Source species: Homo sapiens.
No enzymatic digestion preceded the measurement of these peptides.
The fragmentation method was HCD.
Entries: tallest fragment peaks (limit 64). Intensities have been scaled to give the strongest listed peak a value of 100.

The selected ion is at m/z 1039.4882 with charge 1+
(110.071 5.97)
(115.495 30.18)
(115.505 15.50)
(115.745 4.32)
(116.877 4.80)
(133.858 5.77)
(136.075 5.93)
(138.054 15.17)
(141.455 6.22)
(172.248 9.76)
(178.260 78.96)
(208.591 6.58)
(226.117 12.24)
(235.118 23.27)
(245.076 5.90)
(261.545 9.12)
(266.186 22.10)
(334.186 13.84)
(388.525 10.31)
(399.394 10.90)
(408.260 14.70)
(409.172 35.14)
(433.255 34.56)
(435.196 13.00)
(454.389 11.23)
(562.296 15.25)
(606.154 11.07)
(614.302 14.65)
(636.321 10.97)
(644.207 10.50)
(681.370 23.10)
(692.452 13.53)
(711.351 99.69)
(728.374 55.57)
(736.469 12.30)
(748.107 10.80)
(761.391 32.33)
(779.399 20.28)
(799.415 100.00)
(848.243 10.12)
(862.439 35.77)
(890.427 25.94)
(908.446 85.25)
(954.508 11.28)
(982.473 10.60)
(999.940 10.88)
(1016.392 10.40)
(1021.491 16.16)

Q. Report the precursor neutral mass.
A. Evaluating 1 × (m/z − 1.00728) gives 1038.481 Da.

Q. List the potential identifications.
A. (pyro)-QEAPPVREM - 0.99

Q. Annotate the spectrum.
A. 799.415 is y7 | 711.351 is y6-NH3 | 728.374 is y6 | 862.439 is a8 | 409.172 is b4 | 761.391 is b7 | 890.427 is b8 | 1021.491 is precursor-H2O | 614.302 is y5-NH3 | 435.196 is y3

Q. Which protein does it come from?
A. Leucine-rich repeat-containing protein 27 (LRRC27, Q9C0I9), residues 184 to 192.